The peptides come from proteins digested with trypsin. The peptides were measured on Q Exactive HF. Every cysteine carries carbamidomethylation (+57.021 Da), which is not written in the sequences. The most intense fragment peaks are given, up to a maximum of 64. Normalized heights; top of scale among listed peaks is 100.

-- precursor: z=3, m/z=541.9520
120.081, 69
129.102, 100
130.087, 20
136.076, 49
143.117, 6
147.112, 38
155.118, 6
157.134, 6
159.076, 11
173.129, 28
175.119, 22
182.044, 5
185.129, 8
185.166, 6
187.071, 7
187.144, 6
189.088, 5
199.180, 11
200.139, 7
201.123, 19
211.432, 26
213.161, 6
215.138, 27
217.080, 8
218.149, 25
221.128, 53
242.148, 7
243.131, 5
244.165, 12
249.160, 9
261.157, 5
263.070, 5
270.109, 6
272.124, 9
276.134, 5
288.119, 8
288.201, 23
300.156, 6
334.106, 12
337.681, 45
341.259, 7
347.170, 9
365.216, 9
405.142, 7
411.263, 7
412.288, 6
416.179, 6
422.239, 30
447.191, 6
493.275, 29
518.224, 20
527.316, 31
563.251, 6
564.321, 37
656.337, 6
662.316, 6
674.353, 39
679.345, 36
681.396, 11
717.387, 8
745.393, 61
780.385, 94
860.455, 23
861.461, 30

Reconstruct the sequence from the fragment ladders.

Precursor: m/z 541.9520; charge: 3+; neutral mass: 1622.834 Da.

Starting from water plus a proton (19.018), the y series reads from the C-terminus:
y1 147.112: +128.094 = K
y2 218.149: +71.037 = A
y3 365.216: +147.067 = F
y4 422.239: +57.023 = G
y5 493.275: +71.036 = A
y6 564.321: +71.046 = A
y7 679.345: +115.024 = D
y8 780.385: +101.040 = T
How far from the last y ion to MH+? 843.46 = a gap of unknown composition

b series, read from the N-terminus, beginning at a proton (1.007):
b? 341.259: +340.252 = a gap of unknown composition
b? 412.288: +71.029 = A
b? 527.316: +115.028 = D
b? 674.353: +147.037 = M(+15.99)
b? 745.393: +71.040 = A

Between the cleavages of b 745.393 and y 780.385, by the precursor mass: 99.07 = V

Together the steps give <340.252>ADM[Oxidation]AVTDAAGFAK, with each open stretch written as its mass.

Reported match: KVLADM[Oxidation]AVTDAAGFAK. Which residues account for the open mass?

Gap 340.252 -> KVL (340.247)
Calculated mass 1622.834 Da; observed 1622.834 Da.

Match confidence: confident, 99%
Explained peaks: 120.081 (immonium F), 129.102 (y1-H2O+), 130.087 (y1-NH3+), 147.112 (y1+), 157.134 (internal LA-CO), 159.076 (internal AD-CO), 185.129 (internal LA), 185.166 (internal VL-CO), 187.071 (internal AD), 189.088 (internal TD-CO), 200.139 (y2-H2O+), 201.123 (y2-NH3+), 213.161 (internal VL), 217.080 (internal TD), 218.149 (y2+), 263.070 (internal DM[Oxidation]), 270.109 (internal TDA-H2O), 276.134 (internal AGF), 288.119 (internal TDA), 300.156 (internal LAD), 334.106 (internal ADM[Oxidation]), 337.681 (b6++), 341.259 (b3+), 347.170 (internal AAGF), 365.216 (y3+), 405.142 (internal ADM[Oxidation]A), 412.288 (b4+), 422.239 (y4+), 447.191 (internal LADM[Oxidation]), 493.275 (y5+), 527.316 (b5+), 564.321 (y6+), 656.337 (b6-H2O+), 662.316 (y7-NH3+), 674.353 (b6+), 679.345 (y7+), 681.396 (b7-CH4SO+), 745.393 (b7+), 780.385 (y8+), 861.461 (y9-H2O+)